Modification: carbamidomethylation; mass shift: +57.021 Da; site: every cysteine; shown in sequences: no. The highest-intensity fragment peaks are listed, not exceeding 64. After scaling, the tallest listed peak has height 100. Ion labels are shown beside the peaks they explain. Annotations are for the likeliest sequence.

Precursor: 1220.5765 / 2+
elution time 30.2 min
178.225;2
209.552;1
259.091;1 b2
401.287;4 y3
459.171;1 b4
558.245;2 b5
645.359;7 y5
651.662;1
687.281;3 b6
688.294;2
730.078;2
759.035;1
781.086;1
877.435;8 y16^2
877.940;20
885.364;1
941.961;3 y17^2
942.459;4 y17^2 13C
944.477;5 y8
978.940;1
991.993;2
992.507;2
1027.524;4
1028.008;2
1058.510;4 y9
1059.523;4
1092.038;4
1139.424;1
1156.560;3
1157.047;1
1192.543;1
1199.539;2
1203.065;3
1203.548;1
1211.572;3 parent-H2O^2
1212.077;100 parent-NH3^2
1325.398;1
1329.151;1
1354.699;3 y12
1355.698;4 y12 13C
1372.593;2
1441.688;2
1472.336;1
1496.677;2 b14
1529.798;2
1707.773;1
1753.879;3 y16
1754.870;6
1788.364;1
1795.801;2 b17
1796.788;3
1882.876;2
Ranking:
1) EEEAVEPQSSPAKNPSDEDLLR	0.90
Formula: C101H162N28O42
Calculated monoisotopic mass: 2439.1401 Da
Error: -0.7 ppm

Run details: Conditions of this sample: run type: standard. Fragmentation: HCD. Material: synthetic peptides.